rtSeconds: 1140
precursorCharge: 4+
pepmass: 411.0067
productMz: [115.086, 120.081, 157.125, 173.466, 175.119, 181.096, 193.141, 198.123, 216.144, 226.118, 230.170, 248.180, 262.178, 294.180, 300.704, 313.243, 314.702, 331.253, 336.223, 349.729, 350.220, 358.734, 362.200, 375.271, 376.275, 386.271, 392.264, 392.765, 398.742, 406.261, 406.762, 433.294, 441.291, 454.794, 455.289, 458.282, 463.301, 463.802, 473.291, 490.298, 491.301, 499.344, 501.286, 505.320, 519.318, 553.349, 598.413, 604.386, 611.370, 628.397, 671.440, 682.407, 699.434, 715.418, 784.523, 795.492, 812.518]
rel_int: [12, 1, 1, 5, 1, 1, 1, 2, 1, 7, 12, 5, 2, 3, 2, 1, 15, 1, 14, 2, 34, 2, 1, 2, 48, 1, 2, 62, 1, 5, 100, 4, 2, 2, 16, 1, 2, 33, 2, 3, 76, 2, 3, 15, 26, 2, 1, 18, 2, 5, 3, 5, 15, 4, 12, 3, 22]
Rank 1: (tmt)-RIEAIPQIDK(tmt)
Reliability: confident, 99%
Modified residues: a TMT 6/10/11-plex tag on the N-terminus and a TMT 6/10/11-plex tag on K10
Formula: C68[13C]8H131N17[15N]2O20
Calculated mass: 1640.0027 Da
Precursor mass error: -3.0 ppm
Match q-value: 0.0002
Protein: Glutathione S-transferase class-mu 26 kDa isozyme (P08515)
Organism: Schistosoma japonicum
Identified fragments:
  376.275 y1
  491.301 y2
  604.386 y3
  386.271 b1
  628.397 b3
  314.702 b3^2
  699.434 b4
  350.220 b4^2
  812.518 b5
  406.762 b5^2
  455.289 b6^2
  519.318 b7^2
  473.291 y2-18
  294.180 y3-17^2
  715.418 y4-17
  611.370 b3-17
  682.407 b4-17
  795.492 b5-17
  671.440 a4
  784.523 a5
  198.123 internal PQ-28
  226.118 internal PQ
  230.170 cleaved tag

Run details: Source organism: Thermochaetoides thermophila. Sample details: strain: CGMCC 3.17990; material: mycelium; medium: CCM medium; time: 3 days growth; temperature: 30, 50 and 55 °C mixed in one TMT set; fraction: 10. The digestion used trypsin. Instrument: Q Exactive Plus; fragmentation: HCD.